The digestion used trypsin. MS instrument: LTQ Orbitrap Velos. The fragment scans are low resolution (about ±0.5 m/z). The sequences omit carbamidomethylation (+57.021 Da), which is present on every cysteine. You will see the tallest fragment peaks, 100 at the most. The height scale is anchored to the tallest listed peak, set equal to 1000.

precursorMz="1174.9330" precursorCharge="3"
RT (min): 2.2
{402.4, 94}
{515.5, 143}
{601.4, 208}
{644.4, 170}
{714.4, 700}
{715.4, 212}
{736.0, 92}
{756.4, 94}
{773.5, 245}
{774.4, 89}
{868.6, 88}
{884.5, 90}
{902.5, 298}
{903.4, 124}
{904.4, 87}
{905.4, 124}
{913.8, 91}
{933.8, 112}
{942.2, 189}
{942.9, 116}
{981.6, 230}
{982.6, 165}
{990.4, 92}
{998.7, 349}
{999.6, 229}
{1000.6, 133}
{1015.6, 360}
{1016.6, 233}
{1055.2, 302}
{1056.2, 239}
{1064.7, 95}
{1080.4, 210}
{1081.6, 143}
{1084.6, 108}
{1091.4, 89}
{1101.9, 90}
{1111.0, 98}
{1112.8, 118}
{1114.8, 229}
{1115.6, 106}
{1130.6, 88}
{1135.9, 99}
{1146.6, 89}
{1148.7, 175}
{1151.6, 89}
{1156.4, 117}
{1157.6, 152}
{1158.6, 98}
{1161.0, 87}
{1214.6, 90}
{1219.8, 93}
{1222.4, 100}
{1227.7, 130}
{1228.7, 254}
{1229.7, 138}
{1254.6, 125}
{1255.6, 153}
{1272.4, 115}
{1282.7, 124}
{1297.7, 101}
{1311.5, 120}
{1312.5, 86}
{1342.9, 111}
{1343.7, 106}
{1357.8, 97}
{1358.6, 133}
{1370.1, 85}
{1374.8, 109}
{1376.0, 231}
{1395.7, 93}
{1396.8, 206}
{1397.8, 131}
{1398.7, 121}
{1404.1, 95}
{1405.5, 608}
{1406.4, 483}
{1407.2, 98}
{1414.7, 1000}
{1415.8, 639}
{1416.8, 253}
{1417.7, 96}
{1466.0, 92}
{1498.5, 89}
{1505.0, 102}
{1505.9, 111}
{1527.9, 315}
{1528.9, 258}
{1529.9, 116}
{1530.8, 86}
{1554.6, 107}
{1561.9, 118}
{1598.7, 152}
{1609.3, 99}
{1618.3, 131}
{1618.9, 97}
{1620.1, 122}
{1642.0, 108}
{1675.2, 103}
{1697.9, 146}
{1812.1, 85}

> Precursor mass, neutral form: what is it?
Neutral mass = 3 × (m/z − 1.00728) = 3521.777 Da.

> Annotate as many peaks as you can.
[(402.4, "y3+"), (515.5, "y4+"), (644.4, "y5+"), (773.5, "y6+"), (902.5, "y7+"), (1015.6, "y8+"), (1228.7, "y10+"), (1357.8, "y11+"), (1414.7, "y12+"), (1527.9, "y13+"), (1697.9, "y15+"), (1091.4, "y20++"), (1222.4, "y22++"), (1405.5, "y26++"), (714.4, "b6+"), (981.6, "b9+"), (1227.7, "b11+"), (913.8, "b17++"), (942.2, "b18++"), (998.7, "b19++"), (1055.2, "b20++"), (1254.6, "b24++"), (1311.5, "b25++"), (1376.0, "b26++"), (1505.0, "b28++"), (1675.2, "b31++"), (884.5, "y7-H2O+"), (715.4, "b6+ isotope"), (774.4, "y6+ isotope"), (903.4, "y7+ isotope"), (982.6, "b9+ isotope"), (1016.6, "y8+ isotope"), (1229.7, "y10+ isotope"), (1415.8, "y12+ isotope"), (1528.9, "y13+ isotope")]

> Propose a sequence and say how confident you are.
1. VRDDDIPGLVM[Oxidation]DGVVDLGIIGENVLEEELLNR, 0.99